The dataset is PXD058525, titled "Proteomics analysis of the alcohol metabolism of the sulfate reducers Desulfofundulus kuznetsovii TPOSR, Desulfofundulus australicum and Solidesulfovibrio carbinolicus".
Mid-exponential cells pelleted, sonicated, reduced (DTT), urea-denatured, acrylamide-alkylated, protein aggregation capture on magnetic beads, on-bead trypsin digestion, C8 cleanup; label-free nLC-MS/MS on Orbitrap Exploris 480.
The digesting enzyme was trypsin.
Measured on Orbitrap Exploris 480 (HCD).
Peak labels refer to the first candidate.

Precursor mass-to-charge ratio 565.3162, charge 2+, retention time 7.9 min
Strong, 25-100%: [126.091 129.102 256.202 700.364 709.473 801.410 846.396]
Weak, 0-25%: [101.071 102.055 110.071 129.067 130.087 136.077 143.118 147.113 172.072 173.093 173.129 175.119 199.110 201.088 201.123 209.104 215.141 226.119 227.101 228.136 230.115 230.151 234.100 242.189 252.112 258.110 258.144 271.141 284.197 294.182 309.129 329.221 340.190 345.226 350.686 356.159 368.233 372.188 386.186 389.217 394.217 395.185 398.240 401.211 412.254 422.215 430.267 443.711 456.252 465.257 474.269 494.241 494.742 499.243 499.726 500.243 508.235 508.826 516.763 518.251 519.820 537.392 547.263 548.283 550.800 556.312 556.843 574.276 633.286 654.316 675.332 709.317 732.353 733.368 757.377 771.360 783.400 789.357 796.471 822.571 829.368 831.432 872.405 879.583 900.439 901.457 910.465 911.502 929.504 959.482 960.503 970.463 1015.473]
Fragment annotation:
ion	m/z
y6	700.364
y7	801.410
b4	430.267
a2	173.129
y8++	465.257
y8	929.504
parent-H2O++	556.312
y7-H2O	783.400
y8-H2O	911.502
y1	175.119
y6++	350.686
b2	201.123
b3	329.221
y4-H2O	456.252
Imm-E	102.055
y3	345.226
y4	474.269
y7++	401.211
b4-H2O	412.254
Leading candidate: SLKTPEEVAR
Estimated confidence: very strong
Modifications: none | Formula: C48H84N14O17 | Calculated monoisotopic mass: 1128.6139 Da | Precursor mass error: +3.5 ppm | Share of listed intensity explained: 30% | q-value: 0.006 | Neutral mass: 1128.618 Da